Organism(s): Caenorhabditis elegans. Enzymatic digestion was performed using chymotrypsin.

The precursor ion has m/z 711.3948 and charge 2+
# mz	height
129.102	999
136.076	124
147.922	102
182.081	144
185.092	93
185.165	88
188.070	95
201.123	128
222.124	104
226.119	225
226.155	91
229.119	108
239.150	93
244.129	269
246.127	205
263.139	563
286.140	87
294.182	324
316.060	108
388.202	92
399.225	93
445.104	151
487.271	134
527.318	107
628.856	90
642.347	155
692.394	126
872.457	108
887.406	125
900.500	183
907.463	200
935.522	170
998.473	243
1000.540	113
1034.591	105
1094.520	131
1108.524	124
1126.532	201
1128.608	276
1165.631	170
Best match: KQMVKDGLLDKF
Certainty: 99%
Mods: none
Chemical formula: C64H108N16O18S
Precursor mass error: +0.2 ppm
Matched intensity: 28%
Bonds covered: 7 of 11
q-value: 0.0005
Source protein: Putative H/ACA ribonucleoprotein complex subunit 4 (dkc-1, O17919)
Position in protein: 378-389
Taxon: Caenorhabditis elegans
Precursor neutral mass: 1420.775 Da
Peak annotations: {"b_2-H2O": 239.150, "internal DGL": 286.140, "y_2": 294.182, "b_3": 388.202, "internal DGLL": 399.225, "b_4": 487.271, "b_11²⁺": 628.856, "y_6": 692.394, "b_8": 900.500, "y_8": 935.522, "y_9": 1034.591, "b_10": 1128.608, "y_10": 1165.631}